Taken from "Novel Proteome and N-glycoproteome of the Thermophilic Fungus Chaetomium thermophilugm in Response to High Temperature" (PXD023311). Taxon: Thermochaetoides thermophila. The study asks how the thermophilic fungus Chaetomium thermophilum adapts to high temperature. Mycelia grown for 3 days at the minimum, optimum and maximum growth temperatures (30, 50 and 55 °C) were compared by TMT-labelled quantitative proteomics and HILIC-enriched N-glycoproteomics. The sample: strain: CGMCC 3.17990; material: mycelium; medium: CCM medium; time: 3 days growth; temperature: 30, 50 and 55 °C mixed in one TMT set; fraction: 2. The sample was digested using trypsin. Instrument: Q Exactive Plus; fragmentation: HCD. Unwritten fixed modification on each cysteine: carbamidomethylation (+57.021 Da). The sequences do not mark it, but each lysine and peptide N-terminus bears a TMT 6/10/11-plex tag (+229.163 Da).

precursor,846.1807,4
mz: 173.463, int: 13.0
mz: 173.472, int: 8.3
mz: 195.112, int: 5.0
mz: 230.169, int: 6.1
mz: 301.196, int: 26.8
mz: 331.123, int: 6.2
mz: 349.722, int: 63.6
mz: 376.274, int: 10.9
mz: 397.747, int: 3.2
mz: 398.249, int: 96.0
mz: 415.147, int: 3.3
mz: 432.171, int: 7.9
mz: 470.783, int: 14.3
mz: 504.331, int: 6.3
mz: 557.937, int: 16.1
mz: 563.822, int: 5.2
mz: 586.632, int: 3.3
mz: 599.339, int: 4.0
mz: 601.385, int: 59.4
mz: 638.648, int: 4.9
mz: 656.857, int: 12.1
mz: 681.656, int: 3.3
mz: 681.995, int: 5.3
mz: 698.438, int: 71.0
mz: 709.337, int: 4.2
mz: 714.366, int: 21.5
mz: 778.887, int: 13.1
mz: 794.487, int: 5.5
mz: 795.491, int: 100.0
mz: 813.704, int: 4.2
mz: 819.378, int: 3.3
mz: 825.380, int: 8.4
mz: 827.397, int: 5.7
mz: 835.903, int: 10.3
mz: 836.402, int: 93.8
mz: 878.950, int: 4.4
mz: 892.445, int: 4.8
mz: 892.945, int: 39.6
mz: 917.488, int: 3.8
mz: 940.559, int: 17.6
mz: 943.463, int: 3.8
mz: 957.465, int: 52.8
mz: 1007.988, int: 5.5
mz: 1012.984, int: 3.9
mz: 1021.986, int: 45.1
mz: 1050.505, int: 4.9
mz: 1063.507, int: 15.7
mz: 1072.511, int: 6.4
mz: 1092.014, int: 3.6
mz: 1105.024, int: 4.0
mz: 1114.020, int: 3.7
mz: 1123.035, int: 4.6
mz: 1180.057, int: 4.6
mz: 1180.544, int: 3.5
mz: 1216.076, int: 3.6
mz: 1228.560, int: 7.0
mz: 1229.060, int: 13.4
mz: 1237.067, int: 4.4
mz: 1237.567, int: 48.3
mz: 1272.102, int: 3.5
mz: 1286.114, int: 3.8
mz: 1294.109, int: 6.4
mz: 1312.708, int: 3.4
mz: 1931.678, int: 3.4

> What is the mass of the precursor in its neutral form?
Result 3380.694 Da; calc: (m/z − 1.00728) × 4.

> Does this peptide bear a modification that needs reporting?
The answer is no.

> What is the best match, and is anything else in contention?
- TKHDWADDEDIEETTNDLPPPQK, 0.99

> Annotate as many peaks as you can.
376.274	y(1)
504.331	y(2)
601.385	y(3)
301.196	y(3)++
698.438	y(4)
349.722	y(4)++
795.491	y(5)
398.249	y(5)++
940.559	b(4)
470.783	b(4)++
563.822	b(5)++
599.339	b(6)++
1312.708	b(7)
656.857	b(7)++
714.366	b(8)++
778.887	b(9)++
836.402	b(10)++
557.937	b(10)+++
892.945	b(11)++
957.465	b(12)++
638.648	b(12)+++
1021.986	b(13)++
681.656	b(13)+++
1072.511	b(14)++
1123.035	b(15)++
1180.057	b(16)++
1237.567	b(17)++
825.380	b(17)+++
1294.109	b(18)++
827.397	b(10)-H2O++
1012.984	b(13)-H2O++
1063.507	b(14)-H2O++
1114.020	b(15)-H2O++
1228.560	b(17)-H2O++
1229.060	b(17)-NH3++
195.112	internal PP
331.123	internal TND
432.171	internal TTND
230.169	cleaved tag
681.995	b(13)+++ isotope